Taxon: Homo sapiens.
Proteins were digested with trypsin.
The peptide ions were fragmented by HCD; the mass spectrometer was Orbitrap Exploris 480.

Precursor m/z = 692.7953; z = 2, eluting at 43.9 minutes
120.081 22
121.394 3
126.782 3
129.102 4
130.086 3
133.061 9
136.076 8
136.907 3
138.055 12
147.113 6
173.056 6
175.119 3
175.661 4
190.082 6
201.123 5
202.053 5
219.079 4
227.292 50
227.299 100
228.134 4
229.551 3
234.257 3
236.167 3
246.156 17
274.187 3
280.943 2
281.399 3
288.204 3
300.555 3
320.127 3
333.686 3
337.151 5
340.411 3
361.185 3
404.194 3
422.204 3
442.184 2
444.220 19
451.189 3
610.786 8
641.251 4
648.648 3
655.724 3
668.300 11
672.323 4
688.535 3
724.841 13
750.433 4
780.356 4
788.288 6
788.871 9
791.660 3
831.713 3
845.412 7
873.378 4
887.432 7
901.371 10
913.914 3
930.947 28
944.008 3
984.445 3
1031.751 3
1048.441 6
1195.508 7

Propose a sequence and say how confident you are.
#1 TEHGSEM[Oxidation]LFFGN, probability 99%

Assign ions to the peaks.
120.081 imm. F
901.371 b8
133.061 y1
1195.508 b10
173.056 y2-NH3
1048.441 b9
190.082 y2
788.288 b7
337.151 y3
641.251 b6
873.378 y7
451.189 b8^2+
984.445 b9-CH4SO
320.127 y3-NH3
442.184 b8-H2O^2+

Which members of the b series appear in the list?
b6, b7, b8, b9 and b10.

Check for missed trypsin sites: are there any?
It has none.